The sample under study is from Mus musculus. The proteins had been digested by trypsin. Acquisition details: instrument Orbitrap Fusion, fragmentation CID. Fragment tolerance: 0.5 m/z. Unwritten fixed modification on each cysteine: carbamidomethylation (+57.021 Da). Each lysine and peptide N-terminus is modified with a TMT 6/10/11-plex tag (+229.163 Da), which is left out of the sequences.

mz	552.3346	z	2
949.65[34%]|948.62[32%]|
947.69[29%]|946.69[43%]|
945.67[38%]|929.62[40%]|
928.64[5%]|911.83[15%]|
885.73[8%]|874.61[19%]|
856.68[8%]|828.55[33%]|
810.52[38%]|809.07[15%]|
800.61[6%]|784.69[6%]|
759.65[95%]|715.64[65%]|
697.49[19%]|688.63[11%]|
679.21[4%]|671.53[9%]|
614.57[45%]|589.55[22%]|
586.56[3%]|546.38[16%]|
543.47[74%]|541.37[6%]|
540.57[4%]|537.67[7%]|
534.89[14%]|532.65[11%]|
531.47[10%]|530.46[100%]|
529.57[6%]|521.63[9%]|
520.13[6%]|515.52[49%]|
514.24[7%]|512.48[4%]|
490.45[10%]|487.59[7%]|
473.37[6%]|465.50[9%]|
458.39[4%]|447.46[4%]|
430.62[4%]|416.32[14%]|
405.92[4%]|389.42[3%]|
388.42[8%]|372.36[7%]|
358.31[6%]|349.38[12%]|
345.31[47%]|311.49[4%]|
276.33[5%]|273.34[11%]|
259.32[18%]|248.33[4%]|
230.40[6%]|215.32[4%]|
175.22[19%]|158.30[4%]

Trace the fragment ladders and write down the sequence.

The 2+ precursor ion, m/z 552.3346, has neutral mass 1102.655 Da.

Take water plus a proton (19.018) as the start and read the y series from the C-terminus:
y1 175.22: +156.20 = R
y2 276.33: +101.11 = T
y4 490.45: +214.12 = perhaps D + V, or L/I + T (order unknown)
y5 589.55: +99.10 = V
y6 688.63: +99.08 = V
y7 759.65: +71.02 = A
From the end of the y ladder to the whole peptide (MH+): 344.01 = D with the terminal +229.16

b ladder, starting at 1.007 for a proton, read from the N-terminus:
b1 345.31: +344.30 = D with the terminal +229.16
b2 416.32: +71.01 = A
b3 515.52: +99.20 = V
b4 614.57: +99.05 = V
b5 715.64: +101.07 = T
b6 828.55: +112.91 = L/I
b7 929.62: +101.07 = T
Remaining mass between the last b ion and MH+ - H2O: 156.03 = R

The peptide that matches is DAVVTITR, with a calculated mass of 1102.655 Da. The masses do not tell L from I, so that choice is not read from the ladders.

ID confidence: 99%
Fragment annotation: 158.30 is y1-NH3+, 175.22 is y1+, 259.32 is y2-NH3+, 276.33 is y2+, 345.31 is b1+, 372.36 is y3-NH3+, 388.42 is a2+, 416.32 is b2+, 473.37 is y4-NH3+, 487.59 is a3+, 490.45 is y4+, 515.52 is b3+, 543.47 is precursor-H2O++, 586.56 is a4+, 589.55 is y5+, 614.57 is b4+, 671.53 is y6-NH3+, 688.63 is y6+, 697.49 is b5-H2O+, 715.64 is b5+, 759.65 is y7+, 800.61 is a6+, 828.55 is b6+, 929.62 is b7+